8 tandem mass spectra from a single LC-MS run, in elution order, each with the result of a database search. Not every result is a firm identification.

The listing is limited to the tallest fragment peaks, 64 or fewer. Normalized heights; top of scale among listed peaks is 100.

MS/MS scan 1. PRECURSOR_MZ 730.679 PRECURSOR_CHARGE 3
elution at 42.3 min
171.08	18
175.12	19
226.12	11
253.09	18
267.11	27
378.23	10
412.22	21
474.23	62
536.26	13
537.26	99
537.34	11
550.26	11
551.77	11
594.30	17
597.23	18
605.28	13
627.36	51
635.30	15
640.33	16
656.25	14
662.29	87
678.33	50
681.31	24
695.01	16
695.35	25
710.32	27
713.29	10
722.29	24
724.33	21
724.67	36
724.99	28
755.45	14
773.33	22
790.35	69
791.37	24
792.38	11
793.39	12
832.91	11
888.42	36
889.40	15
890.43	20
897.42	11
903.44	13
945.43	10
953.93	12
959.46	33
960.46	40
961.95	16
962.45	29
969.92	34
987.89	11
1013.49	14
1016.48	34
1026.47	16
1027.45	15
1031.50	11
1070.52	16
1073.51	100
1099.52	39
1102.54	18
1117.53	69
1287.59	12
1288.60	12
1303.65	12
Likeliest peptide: GPAGPP[Oxidation]GPP[Oxidation]GAAGTP[Oxidation]GLQGMP[Oxidation]GER, probability 0.60
Assigned peaks: int. P[Oxidation]G = 171.08; y1 = 175.12; b3 = 226.12; int. P[Oxidation]GLQ = 412.22; y4 = 474.23; y10²⁺ = 537.26; b7 = 550.26; y5 = 605.28; y6 = 662.29; precursor-H2O³⁺ = 724.67; y7-NH3 = 773.33; y7 = 790.35; b11 = 888.42; y19-NH3²⁺ = 897.42; y8 = 903.44; b12 = 959.46; y9 = 960.46; b13 = 1016.48; y10 = 1073.51; b14-H2O = 1099.52; b14 = 1117.53; b16 = 1287.59; b16 iso1 = 1288.60

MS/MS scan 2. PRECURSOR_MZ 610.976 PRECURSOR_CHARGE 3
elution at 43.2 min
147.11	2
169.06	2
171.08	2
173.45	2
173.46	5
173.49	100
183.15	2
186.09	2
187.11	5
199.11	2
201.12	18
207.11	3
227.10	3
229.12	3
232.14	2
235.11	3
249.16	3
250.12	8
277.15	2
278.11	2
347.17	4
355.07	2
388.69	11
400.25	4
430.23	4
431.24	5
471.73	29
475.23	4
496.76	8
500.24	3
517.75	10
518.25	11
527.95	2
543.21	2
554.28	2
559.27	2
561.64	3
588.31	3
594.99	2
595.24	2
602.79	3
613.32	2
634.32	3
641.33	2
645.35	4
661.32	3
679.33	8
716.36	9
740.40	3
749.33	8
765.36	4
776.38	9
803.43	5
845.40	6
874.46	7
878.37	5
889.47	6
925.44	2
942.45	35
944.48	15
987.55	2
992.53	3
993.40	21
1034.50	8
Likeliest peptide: YLK[Carboxymethyl]SEPIPESNDGPVK, probability 0.70
Assigned peaks: y1 = 147.11; a2 = 249.16; b2 = 277.15; b6²⁺ = 388.69; y4 = 400.25; y9²⁺ = 471.73; int. K[Carboxymethyl]SEP = 500.24; int. PESND = 543.21; y12²⁺ = 641.33; b5-H2O = 661.32; b5 = 679.33; y7 = 716.36; b6 = 776.38; y8 = 845.40; b7 = 889.47; y9 = 942.45

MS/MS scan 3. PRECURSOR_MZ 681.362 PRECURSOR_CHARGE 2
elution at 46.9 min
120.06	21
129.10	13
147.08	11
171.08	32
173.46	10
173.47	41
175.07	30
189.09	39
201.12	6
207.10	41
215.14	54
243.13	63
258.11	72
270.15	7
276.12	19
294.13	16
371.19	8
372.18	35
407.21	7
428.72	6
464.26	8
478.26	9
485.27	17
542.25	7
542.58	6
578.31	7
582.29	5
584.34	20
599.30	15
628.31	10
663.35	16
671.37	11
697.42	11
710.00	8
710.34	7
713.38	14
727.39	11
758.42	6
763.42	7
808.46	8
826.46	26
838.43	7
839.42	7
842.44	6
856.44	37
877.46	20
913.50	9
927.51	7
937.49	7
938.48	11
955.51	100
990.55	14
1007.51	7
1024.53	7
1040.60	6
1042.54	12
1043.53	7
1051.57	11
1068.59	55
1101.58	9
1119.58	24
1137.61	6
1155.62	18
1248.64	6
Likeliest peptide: IEELNKEVISST, probability 0.99
Assigned peaks: y1 = 120.06; int. SS-CO = 147.08; int. SS = 175.07; y2-H2O = 189.09; int. IS = 201.12; y2 = 207.10; a2 = 215.14; b2 = 243.13; y3-H2O = 276.12; y3 = 294.13; b3 = 372.18; y4 = 407.21; b7²⁺ = 428.72; b8²⁺ = 478.26; b4 = 485.27; b10²⁺ = 578.31; b5 = 599.30; b6 = 727.39; y7 = 763.42; b7-H2O = 838.43; b7-NH3 = 839.42; b7 = 856.44; y8 = 877.46; b8-H2O = 937.49; b8-NH3 = 938.48; b8 = 955.51; y9 = 990.55; a9 = 1040.60; b9-NH3 = 1051.57; b9 = 1068.59; y10-H2O = 1101.58; y10 = 1119.58; b10-H2O = 1137.61; b10 = 1155.62; y11 = 1248.64

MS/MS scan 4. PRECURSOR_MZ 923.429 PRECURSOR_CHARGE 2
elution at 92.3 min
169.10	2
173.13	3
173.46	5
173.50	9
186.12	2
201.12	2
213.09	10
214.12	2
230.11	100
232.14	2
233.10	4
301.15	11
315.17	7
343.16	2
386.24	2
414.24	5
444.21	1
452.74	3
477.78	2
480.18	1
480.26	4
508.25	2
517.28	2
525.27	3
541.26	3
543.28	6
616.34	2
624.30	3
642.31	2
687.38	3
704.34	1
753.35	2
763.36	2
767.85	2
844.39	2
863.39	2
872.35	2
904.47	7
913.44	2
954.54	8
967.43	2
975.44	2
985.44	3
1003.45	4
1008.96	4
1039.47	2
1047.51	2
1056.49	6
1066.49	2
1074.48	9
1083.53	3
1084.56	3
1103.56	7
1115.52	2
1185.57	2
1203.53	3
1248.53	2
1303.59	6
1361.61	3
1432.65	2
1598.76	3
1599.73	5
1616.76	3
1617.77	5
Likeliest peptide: SLNVEPDGTGLTC[Carboxymethyl]SLAPN, probability 0.99
Assigned peaks: int. AP = 169.10; a2 = 173.13; int. NV-CO = 186.12; b2 = 201.12; y2-NH3 = 213.09; int. NV = 214.12; y2 = 230.11; y3 = 301.15; b3 = 315.17; int. NVE = 343.16; a4 = 386.24; b4 = 414.24; b5-H2O = 525.27; int. PDGTGL = 541.26; b5 = 543.28; b9 = 913.44; b11-NH3 = 1066.49; y11-NH3 = 1074.48; b11 = 1083.53; y13 = 1303.59; b14 = 1432.65; b16-H2O = 1598.76; b16-NH3 = 1599.73; b16 = 1616.76; b16 iso1 = 1617.77

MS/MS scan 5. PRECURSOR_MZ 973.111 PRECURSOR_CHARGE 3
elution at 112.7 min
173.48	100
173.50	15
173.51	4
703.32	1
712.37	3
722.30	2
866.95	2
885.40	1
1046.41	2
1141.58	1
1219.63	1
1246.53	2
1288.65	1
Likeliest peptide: VDVLENQANDTSEALASLC[Carboxymethyl]YSPDFEK via the M+1 peak, probability 0.60
Assigned peaks: y7 = 885.40; y8 = 1046.41; y10 = 1246.53

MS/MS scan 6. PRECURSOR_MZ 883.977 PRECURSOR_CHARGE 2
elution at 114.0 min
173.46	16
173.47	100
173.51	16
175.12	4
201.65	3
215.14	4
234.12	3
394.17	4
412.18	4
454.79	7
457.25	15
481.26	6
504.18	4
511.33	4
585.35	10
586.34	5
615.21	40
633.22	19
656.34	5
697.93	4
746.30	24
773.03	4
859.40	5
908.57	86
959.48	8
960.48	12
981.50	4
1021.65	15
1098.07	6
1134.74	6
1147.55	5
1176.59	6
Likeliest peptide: [Formyl]-NVC[Carboxymethyl]TELLPLIKPQGR, probability 0.90
Assigned peaks: y1 = 175.12; y8²⁺ = 454.79; y4 = 457.25; b4 = 504.18; y9²⁺ = 511.33; y5 = 585.35; b5-H2O = 615.21; b5 = 633.22; b6 = 746.30; y8 = 908.57; y9 = 1021.65; y10 = 1134.74

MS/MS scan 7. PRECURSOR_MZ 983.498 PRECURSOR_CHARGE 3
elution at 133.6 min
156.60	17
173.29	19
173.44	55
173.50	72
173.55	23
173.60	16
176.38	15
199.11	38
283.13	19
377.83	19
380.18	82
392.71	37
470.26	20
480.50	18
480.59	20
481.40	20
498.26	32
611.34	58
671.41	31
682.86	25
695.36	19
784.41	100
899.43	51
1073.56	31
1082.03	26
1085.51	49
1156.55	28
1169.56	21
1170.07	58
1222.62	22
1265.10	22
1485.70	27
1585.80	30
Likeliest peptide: LPDTALPTLQN[Deamidated]GAAVTDLAWDPFDLHR, probability 0.85; else LPDTALPTLQ[Deamidated]NGAAVTDLAWDPFDLHR, probability 0.05
Assigned peaks (best match): y6²⁺ = 392.71; a5 = 470.26; b5 = 498.26; b6 = 611.34; y6 = 784.41; y7 = 899.43; y8 = 1085.51; y9 = 1156.55; y21²⁺ = 1169.56; y21²⁺ iso1 = 1170.07; b12 = 1222.62; y12 = 1485.70

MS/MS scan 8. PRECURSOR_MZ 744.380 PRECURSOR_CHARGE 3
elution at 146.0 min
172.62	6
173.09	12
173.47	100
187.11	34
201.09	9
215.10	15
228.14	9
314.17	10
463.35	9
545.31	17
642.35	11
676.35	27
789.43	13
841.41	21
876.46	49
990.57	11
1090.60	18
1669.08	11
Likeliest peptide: DVVEN[Deamidated]GEAVVQTLSLMEQLR, probability 0.85
Assigned peaks: int. EA-CO = 173.09; a2 = 187.11; int. EA = 201.09; b2 = 215.10; int. VQ = 228.14; b3 = 314.17; y4 = 545.31; y5 = 676.35; y6 = 789.43; y7 = 876.46; y9 = 1090.60

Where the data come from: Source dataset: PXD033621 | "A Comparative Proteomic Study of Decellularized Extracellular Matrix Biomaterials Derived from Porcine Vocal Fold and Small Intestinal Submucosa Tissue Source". Species sampled: Sus scrofa. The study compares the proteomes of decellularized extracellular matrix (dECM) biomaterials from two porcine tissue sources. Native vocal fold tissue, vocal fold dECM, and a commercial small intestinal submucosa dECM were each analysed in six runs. Sample details: material: vocal fold; treatment: decellularized. Enzyme: trypsin. Run on Orbitrap Fusion.